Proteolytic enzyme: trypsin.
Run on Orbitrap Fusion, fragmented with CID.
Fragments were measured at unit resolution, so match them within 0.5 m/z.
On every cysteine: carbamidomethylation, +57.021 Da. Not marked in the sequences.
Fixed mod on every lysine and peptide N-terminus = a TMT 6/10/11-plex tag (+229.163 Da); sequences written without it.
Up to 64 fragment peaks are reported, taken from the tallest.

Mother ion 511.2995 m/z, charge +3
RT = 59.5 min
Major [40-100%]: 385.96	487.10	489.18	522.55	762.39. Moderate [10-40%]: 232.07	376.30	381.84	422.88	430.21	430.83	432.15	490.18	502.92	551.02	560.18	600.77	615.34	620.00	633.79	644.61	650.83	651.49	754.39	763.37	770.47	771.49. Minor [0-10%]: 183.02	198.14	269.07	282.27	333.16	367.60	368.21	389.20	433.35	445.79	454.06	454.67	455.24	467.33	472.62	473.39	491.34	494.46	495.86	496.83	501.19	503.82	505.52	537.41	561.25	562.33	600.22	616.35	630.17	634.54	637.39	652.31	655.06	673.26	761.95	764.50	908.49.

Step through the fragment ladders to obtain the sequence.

Neutral precursor mass: 1530.877 Da, from m/z 511.2995 at charge 3+.

y series, C-terminal residue first, counted from water plus a proton (19.018):
y2 232.07: +213.05 = possibly G + R, or N + V (order not shown)
y3 333.16: +101.09 = T
y4 432.15: +98.99 = V
y5 489.18: +57.03 = G
y6 560.18: +71.00 = A
y7 673.26: +113.08 = L/I
y8 770.47: +97.21 = P
Between the last y ion and the whole peptide (MH+): 761.41 = a stretch that the mass alone does not identify

The b ions, taken from the N-terminus, build up from a proton (1.007):
b(n) 501.19: +500.18 = possibly D + R, after taking off the terminal +229.16 (order not shown)
b(n) 615.34: +114.15 = tentatively N, or G + G
b(n) 762.39: +147.05 = F

Putting the steps together: [500.18][114.15]FPLAGVT[213.05]. This is not a full sequence. Mass does not tell L from I, so L stands for either.

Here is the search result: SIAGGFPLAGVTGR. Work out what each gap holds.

- (tmt)-SIA: calculated 500.316, observed 500.18
- GG: calculated 114.043, observed 114.15
- GR: calculated 213.123, observed 213.05
The whole peptide comes to 1530.872 Da, against 1530.877 measured.

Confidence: 99%
Explained peaks: 232.07 [y2], 333.16 [y3], 432.15 [y4], 489.18 [y5], 560.18 [y6], 673.26 [y7], 770.47 [y8], 385.96 [y8++], 501.19 [b3], 615.34 [b5], 762.39 [b6], 381.84 [b6++], 487.10 [b8++], 522.55 [b9++], 551.02 [b10++], 600.77 [b11++], 650.83 [b12++], 430.21 [b2 or b7++], 616.35 [b5 isotope], 771.49 [y8 isotope]